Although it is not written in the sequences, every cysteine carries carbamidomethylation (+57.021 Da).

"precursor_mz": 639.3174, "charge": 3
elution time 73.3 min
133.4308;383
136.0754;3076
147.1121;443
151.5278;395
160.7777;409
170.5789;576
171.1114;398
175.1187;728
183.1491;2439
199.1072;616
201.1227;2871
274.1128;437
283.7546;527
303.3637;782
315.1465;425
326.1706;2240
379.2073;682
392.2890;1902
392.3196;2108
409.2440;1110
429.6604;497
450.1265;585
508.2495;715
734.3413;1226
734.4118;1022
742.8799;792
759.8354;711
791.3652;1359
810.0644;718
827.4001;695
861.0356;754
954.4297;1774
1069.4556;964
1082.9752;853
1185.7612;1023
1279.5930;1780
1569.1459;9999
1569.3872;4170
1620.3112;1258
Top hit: DIPTPIPIDYGPEEGFR - 99%
Formula: C88H130N20O28; Theoretical neutral mass: 1914.9363 Da; Mass error: -3.1 ppm; Cleavages seen: 10 of 16; Protein match: Glucosidase 2 subunit beta (A0A3Q0KLU8); Position in protein: 308-324; Taxon: Schistosoma mansoni; Order not shown by the fragments: D1-P3, T4-I6, P12-E13, G15-F16
Peak identities:
m/z 175.1187: y1
m/z 379.2073: y3
m/z 508.2495: y4
m/z 734.3413: y6
m/z 791.3652: y7
m/z 954.4297: y8
m/z 1069.4556: y9
m/z 1279.5930: y11
m/z 326.1706: b3
m/z 734.4118: b7
m/z 201.1227: a2
m/z 409.2440: int(IPTP)
m/z 136.0754: immonium Y

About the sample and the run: Origin (species): Schistosoma mansoni. The digest was prepared with trypsin. The experiment used Q Exactive HF as its mass spectrometer.